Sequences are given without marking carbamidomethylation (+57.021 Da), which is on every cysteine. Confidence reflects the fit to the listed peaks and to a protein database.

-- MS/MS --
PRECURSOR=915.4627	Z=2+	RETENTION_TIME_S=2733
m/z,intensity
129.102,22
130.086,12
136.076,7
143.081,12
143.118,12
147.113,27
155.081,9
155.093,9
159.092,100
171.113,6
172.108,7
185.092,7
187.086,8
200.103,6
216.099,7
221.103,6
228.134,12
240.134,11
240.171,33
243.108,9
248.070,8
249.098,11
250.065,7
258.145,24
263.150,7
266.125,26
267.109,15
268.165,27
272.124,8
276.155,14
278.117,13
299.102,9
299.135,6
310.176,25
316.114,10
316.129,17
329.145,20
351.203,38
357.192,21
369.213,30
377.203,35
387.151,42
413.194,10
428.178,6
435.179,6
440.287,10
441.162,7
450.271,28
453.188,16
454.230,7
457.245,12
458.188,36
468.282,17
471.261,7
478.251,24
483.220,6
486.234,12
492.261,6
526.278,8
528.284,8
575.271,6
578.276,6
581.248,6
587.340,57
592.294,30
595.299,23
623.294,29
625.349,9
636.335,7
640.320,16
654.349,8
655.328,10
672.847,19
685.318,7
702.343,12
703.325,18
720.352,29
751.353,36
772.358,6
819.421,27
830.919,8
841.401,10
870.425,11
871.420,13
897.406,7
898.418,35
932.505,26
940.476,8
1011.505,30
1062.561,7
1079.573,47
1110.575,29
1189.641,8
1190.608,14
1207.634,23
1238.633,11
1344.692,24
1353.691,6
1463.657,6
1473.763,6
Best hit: GIWEHQFLVQNTTEK 99%
Calculated mass: 1828.9108 Da
Mass error: +0.0 ppm
Bonds covered: 13 of 14
From protein: Serpin B10 (SERPINB10, P48595)
Residues: 191-205
Species: Homo sapiens
Stretches of unproven order: G1-I2
Explained peaks: 159.09 Imm-W; 1079.57 y9; 751.35 b6; 898.42 b7; 377.20 y3; 592.29 y5; 1011.51 b8; 623.29 b5; 1110.58 b9; 720.35 y6; 147.11 y1; 819.42 y7; 266.13 int(HQ); 932.51 y8; 258.15 y2-H2O; 478.25 y4; 1344.69 y11; 595.30 a5; 1207.63 y10; 129.10 y1-H2O; 357.19 b3; 672.85 y11²⁺; 703.33 y6-NH3; 316.13 int(WE); 453.19 int(WEH); 267.11 int(EH); 1190.61 y10-NH3; 276.16 y2; 702.34 y6-H2O; 228.13 int(VQ); 143.12 a2; 130.09 y1-NH3; 486.23 b4; 1238.63 b10; 249.10 int(EH-H2O); 870.43 a7; 413.19 int(HQF); 243.11 int(QN); 526.28 int(HQFL); 216.10 int(NT); 575.27 y5-NH3; 435.18 int(WEH-H2O); 581.25 int(WEHQ); 171.11 b2

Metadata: Species of origin: Homo sapiens. Sample details: clinical group: histologically normal; time: adult; material: monocytes; extract: basic reversed-phase peptide fractionation; method: basic reversed-phase fractionation, LTQ Orbitrap Elite; fraction: 23. The digest was prepared with trypsin. Fragmentation used: HCD.